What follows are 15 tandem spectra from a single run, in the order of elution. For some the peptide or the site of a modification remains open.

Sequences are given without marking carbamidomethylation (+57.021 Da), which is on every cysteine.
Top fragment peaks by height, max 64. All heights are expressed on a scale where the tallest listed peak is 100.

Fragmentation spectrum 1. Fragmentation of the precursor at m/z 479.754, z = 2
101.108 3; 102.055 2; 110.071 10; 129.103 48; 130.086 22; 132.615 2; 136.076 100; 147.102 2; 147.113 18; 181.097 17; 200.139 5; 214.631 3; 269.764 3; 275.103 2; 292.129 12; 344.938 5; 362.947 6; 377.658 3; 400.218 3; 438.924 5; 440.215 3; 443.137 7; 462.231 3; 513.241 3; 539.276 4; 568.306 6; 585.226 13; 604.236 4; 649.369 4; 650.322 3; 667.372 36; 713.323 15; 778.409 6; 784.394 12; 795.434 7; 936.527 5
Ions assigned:
- y1, 147.11
- y5, 568.31
- y6, 667.37
- y7, 795.43
- b2, 292.13
- b5, 585.23
- b6, 713.32
- y1-H2O, 129.10
- y1-NH3, 130.09
- y6-H2O, 649.37
- y7-NH3, 778.41
- b2-NH3, 275.10
- imm(K), 101.11
- imm(Y), 136.08
Best hit: YQVGDKVK + a sodium ion in place of a proton (+21.982 Da) (site open)
Estimated confidence: 0.90
Not ruled out: none close
Source protein: Cytidylate kinase (rpsA, A0A0B7GP67)

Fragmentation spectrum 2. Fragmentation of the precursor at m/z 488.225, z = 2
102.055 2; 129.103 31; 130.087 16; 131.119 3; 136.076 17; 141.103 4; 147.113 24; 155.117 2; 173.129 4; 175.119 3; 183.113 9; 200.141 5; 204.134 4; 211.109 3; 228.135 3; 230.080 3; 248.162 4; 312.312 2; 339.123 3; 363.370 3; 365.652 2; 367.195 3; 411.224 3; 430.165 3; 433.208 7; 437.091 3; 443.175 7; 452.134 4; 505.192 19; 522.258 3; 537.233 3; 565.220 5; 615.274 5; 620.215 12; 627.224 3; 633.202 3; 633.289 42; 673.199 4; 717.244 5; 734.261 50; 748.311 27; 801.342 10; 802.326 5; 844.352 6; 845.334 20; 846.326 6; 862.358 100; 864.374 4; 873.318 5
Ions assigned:
- y1, 147.11
- y2, 248.16
- y3, 411.22
- y5, 633.29
- y6, 748.31
- y7, 862.36
- b2, 228.14
- b5, 565.22
- y1-H2O, 129.10
- y1-NH3, 130.09
- y5-H2O, 615.27
- y6-H2O(2+), 365.65
- y7-H2O, 844.35
- y7-NH3, 845.33
- b2-NH3, 211.11
- a2, 200.14
- a5, 537.23
- internal-ND, 230.08
- imm(Y), 136.08
Best hit: INDAEYTK with a sodium ion in place of a proton (+21.982 Da) (unlocalised)
Estimated confidence: 0.90
Not ruled out: none close
Source protein: Ig-like domain-containing protein (TPHV1_120073, A0A0B7GQT3)

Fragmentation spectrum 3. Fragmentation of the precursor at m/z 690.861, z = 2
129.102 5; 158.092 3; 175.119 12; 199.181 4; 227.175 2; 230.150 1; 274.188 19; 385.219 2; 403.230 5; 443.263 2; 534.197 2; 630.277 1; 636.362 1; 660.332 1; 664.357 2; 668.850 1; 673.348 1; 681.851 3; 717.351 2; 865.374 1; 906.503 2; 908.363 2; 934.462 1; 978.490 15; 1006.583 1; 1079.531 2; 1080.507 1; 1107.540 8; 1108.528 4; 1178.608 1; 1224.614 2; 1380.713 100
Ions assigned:
- y1, 175.12
- y2, 274.19
- y3, 403.23
- y7, 717.35
- b2, 227.18
- b6, 664.36
- b10, 978.49
- b11, 1107.54
- y1-NH3, 158.09
- y3-H2O, 385.22
- y9-NH3, 908.36
- a2, 199.18
- a11, 1079.53
- prec-H2O(2+), 681.85
- prec, 1380.71
Best hit: LITKGEAGADEVR + a sodium ion in place of a proton (+21.982 Da) (site open)
Estimated confidence: 0.40
Not ruled out: none close

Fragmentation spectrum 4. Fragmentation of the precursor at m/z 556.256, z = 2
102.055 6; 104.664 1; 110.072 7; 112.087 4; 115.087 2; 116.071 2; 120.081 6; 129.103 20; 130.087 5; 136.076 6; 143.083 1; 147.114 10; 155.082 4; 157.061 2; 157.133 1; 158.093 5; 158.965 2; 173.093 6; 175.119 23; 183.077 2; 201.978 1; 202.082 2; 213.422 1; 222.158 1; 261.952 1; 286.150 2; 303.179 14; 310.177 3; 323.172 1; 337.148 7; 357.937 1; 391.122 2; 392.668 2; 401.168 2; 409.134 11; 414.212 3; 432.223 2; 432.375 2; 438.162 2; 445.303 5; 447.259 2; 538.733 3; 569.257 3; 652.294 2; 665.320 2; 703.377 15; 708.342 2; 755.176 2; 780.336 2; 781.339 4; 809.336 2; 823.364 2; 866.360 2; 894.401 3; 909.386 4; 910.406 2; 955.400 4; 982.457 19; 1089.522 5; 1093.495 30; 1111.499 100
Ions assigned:
- y1, 175.12
- y3, 303.18
- y4, 432.22
- y7, 703.38
- y10, 982.46
- b4, 409.13
- b8, 809.34
- b9, 866.36
- y1-NH3, 158.09
- y3-NH3, 286.15
- y4-H2O, 414.21
- y8-NH3, 823.36
- y9-NH3, 894.40
- b2-H2O, 183.08
- b4-H2O, 391.12
- a1, 102.06
- a2, 173.09
- a8, 781.34
- prec, 1111.50
- imm(R-NH3), 112.09
Best hit: EAADSALEGAR with a sodium ion in place of a proton (+21.982 Da) (unlocalised)
Estimated confidence: 0.90
Not ruled out: none close
Source protein: Tyrosine--tRNA ligase (tyrS, A0A0B7H1I0)

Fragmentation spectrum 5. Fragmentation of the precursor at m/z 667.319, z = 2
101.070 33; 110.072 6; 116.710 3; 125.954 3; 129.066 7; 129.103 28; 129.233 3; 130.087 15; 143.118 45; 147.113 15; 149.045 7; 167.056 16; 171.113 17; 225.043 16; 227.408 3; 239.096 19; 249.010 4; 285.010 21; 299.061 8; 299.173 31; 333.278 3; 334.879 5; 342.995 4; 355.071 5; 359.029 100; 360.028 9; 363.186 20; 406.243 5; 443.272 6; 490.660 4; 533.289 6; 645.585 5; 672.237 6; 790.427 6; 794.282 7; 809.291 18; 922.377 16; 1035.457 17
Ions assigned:
- y1, 147.11
- y5, 672.24
- y6, 809.29
- y7, 922.38
- y8, 1035.46
- b2, 171.11
- b3, 299.17
- y1-H2O, 129.10
- y1-NH3, 130.09
- a2, 143.12
- imm(Q), 101.07
- imm(H), 110.07
Best hit: GIQILHCNDNK + a sodium ion in place of a proton (+21.982 Da) (site open)
Estimated confidence: 0.90
Not ruled out: none close
Source protein: Leucine Rich Repeat protein (FUT82_15790, A0A0B7H2V0)

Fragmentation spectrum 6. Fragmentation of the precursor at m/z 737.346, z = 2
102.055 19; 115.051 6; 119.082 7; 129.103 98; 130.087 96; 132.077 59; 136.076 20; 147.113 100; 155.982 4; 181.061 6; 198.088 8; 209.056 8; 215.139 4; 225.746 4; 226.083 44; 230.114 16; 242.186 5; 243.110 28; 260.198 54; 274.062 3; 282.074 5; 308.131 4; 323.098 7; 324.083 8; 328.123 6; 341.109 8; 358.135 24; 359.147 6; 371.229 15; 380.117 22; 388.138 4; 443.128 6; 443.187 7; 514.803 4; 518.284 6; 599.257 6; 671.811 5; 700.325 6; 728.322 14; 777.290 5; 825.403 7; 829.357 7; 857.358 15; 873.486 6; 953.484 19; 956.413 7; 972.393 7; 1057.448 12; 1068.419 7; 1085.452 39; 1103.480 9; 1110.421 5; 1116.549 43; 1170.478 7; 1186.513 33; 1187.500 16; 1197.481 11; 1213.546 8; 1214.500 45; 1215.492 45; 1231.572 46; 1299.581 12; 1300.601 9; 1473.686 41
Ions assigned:
- y1, 147.11
- y2, 260.20
- y4, 518.28
- y8, 953.48
- y9, 1116.55
- y10, 1231.57
- b2, 243.11
- b3, 358.14
- b8, 956.41
- b9, 1085.45
- b10, 1214.50
- y1-H2O, 129.10
- y1-NH3, 130.09
- y2-H2O, 242.19
- y3-H2O, 371.23
- y11-NH3(2+), 671.81
- b2-NH3, 226.08
- b3-NH3, 341.11
- b9-NH3, 1068.42
- b10-NH3, 1197.48
- prec, 1473.69
- imm(E), 102.06
- imm(Y), 136.08
- b10 13C, 1215.49
Best hit: NQDYGKVEEEIK, carrying a sodium ion in place of a proton (+21.982 Da) at an undetermined site
Estimated confidence: 0.90
Not ruled out: none close
Source protein: Deoxyribose-phosphate aldolase (deoC, A0AAE6IUU8)

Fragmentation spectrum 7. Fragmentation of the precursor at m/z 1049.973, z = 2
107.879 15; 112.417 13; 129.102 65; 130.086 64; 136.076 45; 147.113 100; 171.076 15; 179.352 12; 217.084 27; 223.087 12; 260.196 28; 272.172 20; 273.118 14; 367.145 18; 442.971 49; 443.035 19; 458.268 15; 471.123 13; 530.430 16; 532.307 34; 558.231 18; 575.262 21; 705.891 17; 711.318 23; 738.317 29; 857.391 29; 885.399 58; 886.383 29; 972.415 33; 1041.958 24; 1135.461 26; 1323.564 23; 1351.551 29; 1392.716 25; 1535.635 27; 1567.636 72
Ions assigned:
- y1, 147.11
- y2, 260.20
- y5, 532.31
- b5, 575.26
- b6, 738.32
- b7, 885.40
- b8, 972.42
- b11, 1351.55
- b13, 1567.64
- y1-H2O, 129.10
- y1-NH3, 130.09
- y4-NH3, 458.27
- y15-NH3(2+), 886.38
- b5-NH3, 558.23
- a7, 857.39
- a11, 1323.56
- internal-GNT, 273.12
- imm(Y), 136.08
Best hit: RN(-17.03)GYTYFSYSETDGNTIK
Estimated confidence: 0.35
Not ruled out: none close

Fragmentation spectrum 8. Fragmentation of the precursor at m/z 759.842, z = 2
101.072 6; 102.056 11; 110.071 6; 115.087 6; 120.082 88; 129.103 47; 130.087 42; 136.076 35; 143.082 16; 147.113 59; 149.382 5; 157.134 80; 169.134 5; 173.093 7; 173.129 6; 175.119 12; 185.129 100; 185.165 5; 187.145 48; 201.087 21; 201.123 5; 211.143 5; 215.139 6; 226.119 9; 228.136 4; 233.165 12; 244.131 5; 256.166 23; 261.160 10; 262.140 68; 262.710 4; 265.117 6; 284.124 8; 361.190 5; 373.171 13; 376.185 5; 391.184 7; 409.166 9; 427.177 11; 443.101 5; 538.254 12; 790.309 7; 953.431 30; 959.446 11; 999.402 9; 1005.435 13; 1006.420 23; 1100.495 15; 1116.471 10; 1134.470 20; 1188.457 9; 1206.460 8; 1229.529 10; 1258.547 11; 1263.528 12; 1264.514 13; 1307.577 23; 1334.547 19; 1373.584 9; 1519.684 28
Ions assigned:
- y1, 147.11
- y2, 262.14
- y3, 391.18
- y4, 538.25
- y10, 1134.47
- y11, 1263.53
- y12, 1334.55
- b2, 185.13
- b3, 256.17
- y1-H2O, 129.10
- y1-NH3, 130.09
- y2-H2O, 244.13
- y3-H2O, 373.17
- y10-H2O, 1116.47
- a2, 157.13
- internal-AA-CO, 115.09
- internal-AA, 143.08
- internal-AE-CO, 173.09
- internal-AE, 201.09
- internal-IF-CO, 233.17
- internal-IF, 261.16
- imm(E), 102.06
- imm(F), 120.08
Best hit: LAAEESGMGIFEDK and a sodium ion in place of a proton (+21.982 Da), position not fixed by the fragments
Estimated confidence: 0.90
Not ruled out: none close
Source protein: Aldehyde-alcohol dehydrogenase (adhE, A0A0B7H3C5)

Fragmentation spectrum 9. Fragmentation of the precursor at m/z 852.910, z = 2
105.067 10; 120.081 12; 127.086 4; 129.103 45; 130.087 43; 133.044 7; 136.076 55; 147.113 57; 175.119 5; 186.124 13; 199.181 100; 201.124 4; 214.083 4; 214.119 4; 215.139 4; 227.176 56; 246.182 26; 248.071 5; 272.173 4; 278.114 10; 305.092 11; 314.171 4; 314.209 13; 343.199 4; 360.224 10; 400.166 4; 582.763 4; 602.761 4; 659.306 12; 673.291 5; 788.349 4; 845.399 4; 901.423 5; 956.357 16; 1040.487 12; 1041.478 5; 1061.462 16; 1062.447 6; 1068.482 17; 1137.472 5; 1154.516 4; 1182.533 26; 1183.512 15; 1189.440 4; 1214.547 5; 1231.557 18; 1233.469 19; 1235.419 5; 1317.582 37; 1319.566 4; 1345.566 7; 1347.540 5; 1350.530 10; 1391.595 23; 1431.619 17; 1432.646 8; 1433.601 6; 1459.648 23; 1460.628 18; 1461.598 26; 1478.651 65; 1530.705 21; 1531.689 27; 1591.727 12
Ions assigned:
- y1, 147.11
- y2, 246.18
- y3, 360.22
- y6, 788.35
- y7, 901.42
- y8, 1061.46
- y10, 1231.56
- y11, 1391.60
- y12, 1478.65
- y13, 1591.73
- b2, 227.18
- b3, 314.21
- b9, 1068.48
- b10, 1182.53
- b11, 1345.57
- b12, 1459.65
- y1-H2O, 129.10
- y1-NH3, 130.09
- y3-NH3, 343.20
- y10-NH3, 1214.55
- y12-H2O, 1460.63
- y12-NH3, 1461.60
- a2, 199.18
- a9, 1040.49
- internal-NV-CO, 186.12
- internal-LS, 201.12
- internal-NV, 214.12
- internal-SC, 248.07
- internal-NY, 278.11
- internal-SCG, 305.09
- imm(C(cam)), 133.04
- imm(Y), 136.08
Best hit: ILSCGLCLENYNVK and a sodium ion in place of a proton (+21.982 Da), position not fixed by the fragments
Estimated confidence: 0.90
Not ruled out: none close
Source protein: Selenium metabolism protein YedF (yedF, A0A0B7GUF4)

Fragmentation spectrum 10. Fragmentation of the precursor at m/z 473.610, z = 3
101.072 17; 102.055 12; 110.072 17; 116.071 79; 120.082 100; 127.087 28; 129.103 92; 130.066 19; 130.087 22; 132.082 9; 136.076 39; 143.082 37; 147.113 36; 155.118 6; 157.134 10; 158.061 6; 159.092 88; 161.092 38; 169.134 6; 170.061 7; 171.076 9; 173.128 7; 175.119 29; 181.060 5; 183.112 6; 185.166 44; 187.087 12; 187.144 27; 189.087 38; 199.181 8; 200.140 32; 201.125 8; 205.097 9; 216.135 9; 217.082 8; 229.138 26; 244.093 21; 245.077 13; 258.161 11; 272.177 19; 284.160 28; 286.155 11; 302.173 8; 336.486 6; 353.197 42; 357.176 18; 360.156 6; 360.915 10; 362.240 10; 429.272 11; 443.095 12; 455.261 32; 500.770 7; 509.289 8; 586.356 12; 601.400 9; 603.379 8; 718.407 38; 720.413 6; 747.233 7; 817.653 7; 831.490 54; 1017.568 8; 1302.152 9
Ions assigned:
- y1, 147.11
- y3, 362.24
- y5, 603.38
- y6, 718.41
- y7, 831.49
- y8, 1017.57
- y8(2+), 509.29
- b2, 189.09
- b3, 302.17
- y1-H2O, 129.10
- y1-NH3, 130.09
- y5-NH3, 586.36
- y8-NH3(2+), 500.77
- b2-H2O, 171.08
- b3-H2O, 284.16
- a2, 161.09
- internal-LDQ, 357.18
- imm(Q), 101.07
- imm(W), 159.09
Best hit: STLVWLDQLSKK isolated at M+1
Estimated confidence: 0.99
Not ruled out: none close
Chemical formula: C65H108N16O19; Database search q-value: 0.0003

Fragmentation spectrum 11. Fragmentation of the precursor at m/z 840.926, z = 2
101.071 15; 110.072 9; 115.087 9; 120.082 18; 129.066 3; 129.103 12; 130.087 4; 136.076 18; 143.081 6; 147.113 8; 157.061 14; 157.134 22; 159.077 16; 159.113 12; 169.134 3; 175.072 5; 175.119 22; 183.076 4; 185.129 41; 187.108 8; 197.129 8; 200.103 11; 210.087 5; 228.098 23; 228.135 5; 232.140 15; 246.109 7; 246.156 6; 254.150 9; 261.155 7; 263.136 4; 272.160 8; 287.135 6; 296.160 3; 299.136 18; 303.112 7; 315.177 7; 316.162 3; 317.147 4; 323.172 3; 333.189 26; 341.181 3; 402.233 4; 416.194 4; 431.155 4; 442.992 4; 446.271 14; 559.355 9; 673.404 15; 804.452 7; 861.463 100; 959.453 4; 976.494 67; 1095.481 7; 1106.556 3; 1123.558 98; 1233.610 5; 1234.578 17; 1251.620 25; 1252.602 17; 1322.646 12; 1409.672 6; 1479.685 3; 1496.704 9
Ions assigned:
- y1, 175.12
- y2, 232.14
- y3, 333.19
- y4, 446.27
- y5, 559.36
- y6, 673.40
- y7, 804.45
- y8, 861.46
- y9, 976.49
- y10, 1123.56
- y11, 1251.62
- y12, 1322.65
- y13, 1409.67
- y14, 1496.70
- b2, 185.13
- b3, 272.16
- y3-H2O, 315.18
- y3-NH3, 316.16
- y9-NH3, 959.45
- y11-H2O, 1233.61
- y11-NH3, 1234.58
- y14-NH3, 1479.69
- b3-H2O, 254.15
- b4-H2O, 341.18
- a2, 157.13
- internal-SS-H2O, 157.06
- internal-AS, 159.08
- internal-SS, 175.07
- internal-AQ, 200.10
- internal-ASS-H2O, 228.10
- internal-NL, 228.14
- internal-ASS, 246.11
- internal-SAQ, 287.14
- internal-GMN, 303.11
- internal-ASSA, 317.15
- internal-GMNL, 416.19
- imm(Q), 101.07
- imm(F), 120.08
Best hit: IASSAQFN(+0.98)GMNLLTGR
Estimated confidence: 0.99
Not ruled out: none close
Chemical formula: C71H117N21O24S; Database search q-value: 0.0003; Source protein: Flagellin (flaB, A0A0B7GSK7)

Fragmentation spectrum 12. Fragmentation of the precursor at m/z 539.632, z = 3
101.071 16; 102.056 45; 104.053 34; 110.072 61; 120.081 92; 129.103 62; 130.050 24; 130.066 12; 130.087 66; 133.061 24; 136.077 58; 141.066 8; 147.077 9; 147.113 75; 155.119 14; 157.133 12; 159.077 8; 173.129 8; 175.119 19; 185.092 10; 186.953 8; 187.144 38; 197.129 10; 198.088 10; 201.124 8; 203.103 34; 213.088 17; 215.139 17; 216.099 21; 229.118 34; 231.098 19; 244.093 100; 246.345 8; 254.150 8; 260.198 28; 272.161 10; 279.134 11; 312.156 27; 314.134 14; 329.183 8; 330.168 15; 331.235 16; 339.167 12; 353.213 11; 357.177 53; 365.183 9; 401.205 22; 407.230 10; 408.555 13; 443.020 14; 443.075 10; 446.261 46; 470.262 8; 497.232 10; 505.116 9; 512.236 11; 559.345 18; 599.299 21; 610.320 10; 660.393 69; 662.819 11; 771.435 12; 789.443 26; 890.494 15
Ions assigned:
- y1, 147.11
- y2, 260.20
- y3, 331.24
- y4, 446.26
- y5, 559.35
- y6, 660.39
- y7, 789.44
- b2, 229.12
- b3, 357.18
- b4, 470.26
- y1-H2O, 129.10
- y1-NH3, 130.09
- b3-H2O, 339.17
- b6-H2O, 610.32
- a2, 201.12
- a3, 329.18
- internal-IGT-H2O, 254.15
- internal-IGT, 272.16
- internal-VTE-H2O, 312.16
- internal-VTE, 330.17
- internal-TIDA, 401.21
- imm(Q), 101.07
- imm(E), 102.06
Best hit: LN(+0.98)QIGTVTETIDAIK
Estimated confidence: 0.98
Not ruled out: none close
Chemical formula: C70H121N17O26; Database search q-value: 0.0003; Source protein: Enolase (eno, A0AAE6M6D2)

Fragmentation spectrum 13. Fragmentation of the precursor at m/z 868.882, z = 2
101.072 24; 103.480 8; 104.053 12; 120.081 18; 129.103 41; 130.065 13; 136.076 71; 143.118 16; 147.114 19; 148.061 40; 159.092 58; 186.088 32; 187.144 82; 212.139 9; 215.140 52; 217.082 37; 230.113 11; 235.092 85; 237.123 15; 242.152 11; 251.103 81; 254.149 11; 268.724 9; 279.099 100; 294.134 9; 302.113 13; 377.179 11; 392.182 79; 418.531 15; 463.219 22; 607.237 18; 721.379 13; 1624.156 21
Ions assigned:
- y1, 148.06
- y2, 235.09
- b2, 279.10
- b3, 392.18
- b4, 463.22
- y2-H2O, 217.08
- a2, 251.10
- internal-DW, 302.11
- imm(M), 104.05
- imm(Y), 136.08
- imm(W), 159.09
Best hit: DYIAVNGVGYDWM(+15.99)SE isolated at M+2
Estimated confidence: 0.30
Not ruled out: DYIAVNGVGYDW(+15.99)MSE isolated at M+2, 0.25
The site of the modification is ambiguous.

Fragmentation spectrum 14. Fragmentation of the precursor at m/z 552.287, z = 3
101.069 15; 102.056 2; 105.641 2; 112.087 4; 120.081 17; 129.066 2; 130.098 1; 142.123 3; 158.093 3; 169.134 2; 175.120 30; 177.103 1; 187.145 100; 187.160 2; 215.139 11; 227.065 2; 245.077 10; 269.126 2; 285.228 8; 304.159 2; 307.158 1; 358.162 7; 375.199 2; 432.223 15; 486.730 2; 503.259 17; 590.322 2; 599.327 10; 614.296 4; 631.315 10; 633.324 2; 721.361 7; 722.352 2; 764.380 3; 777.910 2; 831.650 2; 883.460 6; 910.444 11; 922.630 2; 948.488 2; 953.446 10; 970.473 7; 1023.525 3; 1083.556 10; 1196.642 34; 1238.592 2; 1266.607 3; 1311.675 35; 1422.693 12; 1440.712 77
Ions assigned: none
Best hit: none found

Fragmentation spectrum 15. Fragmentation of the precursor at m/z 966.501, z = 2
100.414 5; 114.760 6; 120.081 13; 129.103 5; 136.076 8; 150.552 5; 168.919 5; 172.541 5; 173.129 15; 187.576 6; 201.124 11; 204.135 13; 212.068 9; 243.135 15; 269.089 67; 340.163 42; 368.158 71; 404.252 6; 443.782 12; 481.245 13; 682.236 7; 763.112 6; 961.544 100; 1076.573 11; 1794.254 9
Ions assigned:
- y8, 961.54
- y9, 1076.57
- b2, 212.07
- b3, 269.09
- b4, 368.16
- b5, 481.25
- a4, 340.16
- internal-IS-CO, 173.13
- internal-IS, 201.12
- internal-LE, 243.14
- imm(F), 120.08
- imm(Y), 136.08
Best hit: N(-17.03)NGVLEFVDPISNLVYR
Estimated confidence: 0.20
Not ruled out: NN(-17.03)GVLEFVDPISNLVYR, 0.20
The site of the modification is ambiguous.

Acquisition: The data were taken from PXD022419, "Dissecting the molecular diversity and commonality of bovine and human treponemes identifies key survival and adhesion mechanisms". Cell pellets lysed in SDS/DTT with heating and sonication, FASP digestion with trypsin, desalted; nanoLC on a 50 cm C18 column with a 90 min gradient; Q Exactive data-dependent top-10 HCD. Experimental condition: material: cell pellet. The peptides come from proteins digested with trypsin. Tandem mass spectra were obtained on Q Exactive.